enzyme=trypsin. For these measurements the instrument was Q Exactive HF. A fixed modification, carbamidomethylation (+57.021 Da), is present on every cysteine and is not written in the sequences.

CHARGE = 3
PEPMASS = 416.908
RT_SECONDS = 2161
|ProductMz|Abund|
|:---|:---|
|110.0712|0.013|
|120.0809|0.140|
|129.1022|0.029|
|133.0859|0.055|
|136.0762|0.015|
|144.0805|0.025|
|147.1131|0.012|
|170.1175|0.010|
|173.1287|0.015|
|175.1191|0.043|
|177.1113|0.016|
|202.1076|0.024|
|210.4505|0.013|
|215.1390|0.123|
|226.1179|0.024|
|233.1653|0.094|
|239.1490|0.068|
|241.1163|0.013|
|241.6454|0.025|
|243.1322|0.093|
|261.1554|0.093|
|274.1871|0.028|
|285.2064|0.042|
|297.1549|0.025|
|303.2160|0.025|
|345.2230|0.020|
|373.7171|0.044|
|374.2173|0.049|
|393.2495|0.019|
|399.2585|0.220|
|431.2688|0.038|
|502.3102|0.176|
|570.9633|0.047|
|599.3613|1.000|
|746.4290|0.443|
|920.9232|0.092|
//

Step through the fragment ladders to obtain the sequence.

The precursor is at m/z 416.908, its charge is 3+, and its neutral mass is 1247.702 Da.

y series, read from the C-terminus, beginning at water plus a proton (19.018):
y1 175.1191: +156.1013 = R
y2 303.2160: +128.0969 = K
y3 431.2688: +128.0528 = Q
y4 502.3102: +71.0414 = A
y5 599.3613: +97.0511 = P
y6 746.4290: +147.0677 = F
From the last y ion to the intact peptide (MH+): 502.28 = residues left unassigned

That gives <gap 502.28>FPAQKR; these steps do not settle the rest.

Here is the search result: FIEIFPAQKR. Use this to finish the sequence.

502.28 = FIEI (calculated 502.279)
Its calculated mass is 1247.703 Da, and the precursor gives 1247.702.

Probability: 99%
Assigned peaks: 120.0809 = imm(F), 175.1191 = y1, 215.1390 = internal IE-CO, 233.1653 = a2, 243.1322 = internal IE, 261.1554 = b2, 297.1549 = internal PAQ, 303.2160 = y2, 373.7171 = y6^2, 431.2688 = y3, 502.3102 = y4, 599.3613 = y5, 746.4290 = y6